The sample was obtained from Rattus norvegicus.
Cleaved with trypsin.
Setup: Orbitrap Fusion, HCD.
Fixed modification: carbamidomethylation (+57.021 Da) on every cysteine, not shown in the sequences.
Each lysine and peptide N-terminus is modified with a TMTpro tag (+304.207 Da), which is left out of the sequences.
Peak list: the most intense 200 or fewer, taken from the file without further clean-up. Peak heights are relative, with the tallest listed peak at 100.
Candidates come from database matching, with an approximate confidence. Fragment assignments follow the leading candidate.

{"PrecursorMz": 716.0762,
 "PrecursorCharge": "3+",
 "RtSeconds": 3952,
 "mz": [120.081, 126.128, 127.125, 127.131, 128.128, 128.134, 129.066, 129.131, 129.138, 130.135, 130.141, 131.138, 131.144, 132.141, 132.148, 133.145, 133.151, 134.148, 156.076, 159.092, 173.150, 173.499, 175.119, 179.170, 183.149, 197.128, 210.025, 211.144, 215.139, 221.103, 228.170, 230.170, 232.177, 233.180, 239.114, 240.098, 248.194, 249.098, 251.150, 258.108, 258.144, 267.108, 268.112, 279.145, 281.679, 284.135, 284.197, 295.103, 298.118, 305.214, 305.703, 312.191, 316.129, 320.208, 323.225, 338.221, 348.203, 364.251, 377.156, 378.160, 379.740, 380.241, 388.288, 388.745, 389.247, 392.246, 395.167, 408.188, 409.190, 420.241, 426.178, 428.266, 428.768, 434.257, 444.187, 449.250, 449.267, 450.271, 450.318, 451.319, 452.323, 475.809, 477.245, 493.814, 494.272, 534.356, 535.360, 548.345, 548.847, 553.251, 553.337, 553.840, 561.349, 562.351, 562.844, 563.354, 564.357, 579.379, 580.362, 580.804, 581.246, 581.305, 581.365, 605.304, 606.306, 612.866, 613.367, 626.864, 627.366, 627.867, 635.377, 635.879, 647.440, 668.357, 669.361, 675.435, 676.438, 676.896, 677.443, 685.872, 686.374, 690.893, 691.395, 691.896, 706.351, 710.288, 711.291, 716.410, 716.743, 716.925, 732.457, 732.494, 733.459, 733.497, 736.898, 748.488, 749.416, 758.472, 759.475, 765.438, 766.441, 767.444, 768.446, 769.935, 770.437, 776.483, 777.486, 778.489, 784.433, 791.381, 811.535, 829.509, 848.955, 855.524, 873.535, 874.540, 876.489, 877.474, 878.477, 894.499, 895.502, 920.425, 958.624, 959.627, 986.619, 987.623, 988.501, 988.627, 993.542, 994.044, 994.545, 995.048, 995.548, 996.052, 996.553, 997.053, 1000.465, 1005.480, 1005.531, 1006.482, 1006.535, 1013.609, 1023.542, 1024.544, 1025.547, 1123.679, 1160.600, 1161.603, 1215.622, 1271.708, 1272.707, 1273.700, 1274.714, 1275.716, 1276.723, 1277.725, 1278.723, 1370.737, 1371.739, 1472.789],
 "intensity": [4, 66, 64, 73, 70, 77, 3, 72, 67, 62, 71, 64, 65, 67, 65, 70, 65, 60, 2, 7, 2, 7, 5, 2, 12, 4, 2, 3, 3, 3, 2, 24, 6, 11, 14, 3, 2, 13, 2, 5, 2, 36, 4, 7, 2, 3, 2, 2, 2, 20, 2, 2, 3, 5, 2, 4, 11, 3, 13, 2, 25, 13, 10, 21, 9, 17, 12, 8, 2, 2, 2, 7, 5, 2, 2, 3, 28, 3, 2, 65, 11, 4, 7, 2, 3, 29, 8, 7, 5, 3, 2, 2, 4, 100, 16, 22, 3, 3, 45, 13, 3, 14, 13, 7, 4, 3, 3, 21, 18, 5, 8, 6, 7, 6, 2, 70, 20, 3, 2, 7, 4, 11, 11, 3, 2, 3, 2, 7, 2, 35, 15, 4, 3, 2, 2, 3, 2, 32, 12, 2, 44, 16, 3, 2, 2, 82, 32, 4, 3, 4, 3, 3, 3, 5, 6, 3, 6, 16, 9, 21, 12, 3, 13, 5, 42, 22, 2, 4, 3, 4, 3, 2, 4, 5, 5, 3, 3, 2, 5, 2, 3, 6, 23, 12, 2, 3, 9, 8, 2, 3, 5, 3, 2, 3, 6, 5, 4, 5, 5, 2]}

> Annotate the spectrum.
451.319,y(1) +K
580.362,y(2) +E
766.441,y(3) +W
894.499,y(4) +Q
1023.542,y(5) +E
1160.600,y(6) +H
580.804,y(6)++
1370.737,y(8) +PI
685.872,y(8)++
392.246,b(1) +S
449.267,b(2) +G
562.351,b(3) +I
675.435,b(4) +I
776.483,b(5) +T
873.535,b(6) +P
986.619,b(7) +I
1123.679,b(8) +H
626.864,b(9)++ +E
690.893,b(10)++ +Q
281.679,y(2)-H2O++
749.416,y(3)-NH3
876.489,y(4)-H2O
877.474,y(4)-NH3
1005.531,y(5)-H2O
758.472,b(5)-H2O
855.524,b(6)-H2O
553.337,b(8)-H2O++
364.251,a(1)
534.356,a(3)
647.440,a(4)
748.488,a(5)
958.624,a(7)
183.149,int. PI-CO
197.128,int. IT-H2O
211.144,int. PI
215.139,int. IT
239.114,int. HE-CO
240.098,int. EQ-H2O
249.098,int. HE-H2O
251.150,int. IH
258.108,int. EQ
267.108,int. HE
284.197,int. GII
298.118,int. WE-H2O
312.191,int. ITP
316.129,int. WE
348.203,int. PIH
377.156,int. HEQ-H2O
395.167,int. HEQ
426.178,int. EQW-H2O
444.187,int. EQW
449.250,int. TPIH
477.245,int. PIHE
581.246,int. HEQW
605.304,int. PIHEQ
791.381,int. PIHEQW
159.092,immonium W
305.214,intact tag
126.128,tag reporter
127.125,tag reporter
127.131,tag reporter
128.128,tag reporter
128.134,tag reporter
129.131,tag reporter
129.138,tag reporter
130.135,tag reporter
130.141,tag reporter
131.138,tag reporter
131.144,tag reporter
132.141,tag reporter
132.148,tag reporter
133.145,tag reporter
133.151,tag reporter
134.148,tag reporter
268.112,int. HE M+1
378.160,int. HEQ-H2O M+1
450.271,b(2) M+1
452.323,y(1) M+1
535.360,a(3) M+1
553.840,b(8)-H2O++ M+1
563.354,b(3) M+1
564.357,b(3) M+2
581.305,y(6)++ M+1
606.306,int. PIHEQ M+1
627.366,b(9)++ M+1
627.867,b(9)++ M+2
676.438,b(4) M+1
677.443,b(4) M+2
686.374,y(8)++ M+1
691.395,b(10)++ M+1
691.896,b(10)++ M+2
759.475,b(5)-H2O M+1
767.444,y(3) M+1
768.446,y(3) M+2
777.486,b(5) M+1
778.489,b(5) M+2
874.540,b(6) M+1
878.477,y(4)-NH3 M+1
895.502,y(4) M+1
959.627,a(7) M+1
987.623,b(7) M+1
988.627,b(7) M+2
1006.535,y(5)-H2O M+1
1024.544,y(5) M+1
1025.547,y(5) M+2
1161.603,y(6) M+1
1371.739,y(8) M+1

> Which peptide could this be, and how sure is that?
SGIITPIHEQWEK (confidence 99%)